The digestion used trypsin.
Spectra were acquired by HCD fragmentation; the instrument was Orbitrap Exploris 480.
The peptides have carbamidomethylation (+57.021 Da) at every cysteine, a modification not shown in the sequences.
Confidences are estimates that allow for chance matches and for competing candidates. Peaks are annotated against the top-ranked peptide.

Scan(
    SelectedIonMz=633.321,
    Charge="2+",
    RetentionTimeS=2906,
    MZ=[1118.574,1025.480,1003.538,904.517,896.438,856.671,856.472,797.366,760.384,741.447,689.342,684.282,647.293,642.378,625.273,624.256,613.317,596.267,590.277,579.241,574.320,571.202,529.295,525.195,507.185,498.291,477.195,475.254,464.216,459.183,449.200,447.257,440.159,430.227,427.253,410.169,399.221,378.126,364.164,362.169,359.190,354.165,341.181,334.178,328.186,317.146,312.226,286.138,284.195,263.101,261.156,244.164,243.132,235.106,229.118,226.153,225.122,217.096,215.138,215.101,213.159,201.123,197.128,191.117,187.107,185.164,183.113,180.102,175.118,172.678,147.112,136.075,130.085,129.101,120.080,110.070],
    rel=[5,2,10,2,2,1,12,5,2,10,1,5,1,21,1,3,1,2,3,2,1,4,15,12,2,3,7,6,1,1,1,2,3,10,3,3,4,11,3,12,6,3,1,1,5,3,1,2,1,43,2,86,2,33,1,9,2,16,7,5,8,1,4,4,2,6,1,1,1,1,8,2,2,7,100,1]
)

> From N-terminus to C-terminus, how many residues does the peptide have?
11 residues.

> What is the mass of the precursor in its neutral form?
It comes to 1264.627 Da, via (m/z − 1.00728) × 2.

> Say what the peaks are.
147.11 -> y_1, 244.16 -> y_2, 359.19 -> y_3, 430.23 -> y_4, 529.30 -> y_5, 642.38 -> y_6, 741.45 -> y_7, 856.47 -> y_8, 1003.54 -> y_9, 1118.57 -> y_10, 263.10 -> b_2, 410.17 -> b_3, 525.20 -> b_4, 624.26 -> b_5, 129.10 -> y_1-H2O, 130.09 -> y_1-NH3, 226.15 -> y_2-H2O, 341.18 -> y_3-H2O, 507.19 -> b_4-H2O, 235.11 -> a_2, 596.27 -> a_5, 185.16 -> int VI-CO, 187.11 -> int DV-CO, 213.16 -> int VI, 215.10 -> int DV, 284.20 -> int IVA, 286.14 -> int VAD, 312.23 -> int VIV, 328.19 -> int DVI, 362.17 -> int FDV, 378.13 -> int DFD, 399.22 -> int IVAD, 427.25 -> int DVIV, 475.25 -> int FDVI, 477.20 -> int DFDV, 120.08 -> imm F

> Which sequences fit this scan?
FDFDVIVADPK
Conf.: 0.99

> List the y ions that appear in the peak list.
y1, y2, y3, y4, y5, y6, y7, y8, y9 and y10.

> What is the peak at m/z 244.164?
It is y_2 at m/z 244.164: the last 2 residues (PK), charge 1+.

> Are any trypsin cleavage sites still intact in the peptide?
No.

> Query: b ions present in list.
b2, b3, b4 and b5.